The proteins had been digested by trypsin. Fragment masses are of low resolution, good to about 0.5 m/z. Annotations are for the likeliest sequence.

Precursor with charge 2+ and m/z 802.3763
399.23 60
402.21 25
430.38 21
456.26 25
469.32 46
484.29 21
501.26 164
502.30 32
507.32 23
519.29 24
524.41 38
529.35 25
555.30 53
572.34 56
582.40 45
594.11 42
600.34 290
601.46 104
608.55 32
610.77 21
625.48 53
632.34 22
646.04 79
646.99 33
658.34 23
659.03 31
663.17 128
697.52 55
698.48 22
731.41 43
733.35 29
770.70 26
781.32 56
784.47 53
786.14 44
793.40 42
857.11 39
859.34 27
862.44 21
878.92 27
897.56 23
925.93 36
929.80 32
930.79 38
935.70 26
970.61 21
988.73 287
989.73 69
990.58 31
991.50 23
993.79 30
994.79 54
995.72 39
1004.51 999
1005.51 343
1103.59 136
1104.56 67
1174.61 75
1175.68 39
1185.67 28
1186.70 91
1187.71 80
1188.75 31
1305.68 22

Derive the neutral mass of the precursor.
1602.738 Da, from (m/z − 1.00728) × 2.

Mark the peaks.
519.29 y4, 632.34 y5, 1004.51 y8, 1103.59 y9, 1174.61 y10, 1305.68 y11, 430.38 b5, 501.26 b6, 600.34 b7, 697.52 b8, 1186.70 b12, 582.40 b7-H2O, 402.21 a5, 572.34 a7, 601.46 b7 M+1, 698.48 b8 M+1, 1005.51 y8 M+1, 1104.56 y9 M+1, 1175.68 y10 M+1, 1187.71 b12 M+1

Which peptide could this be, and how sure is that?
VGAAMAVPC(+57.02)DITNER 99%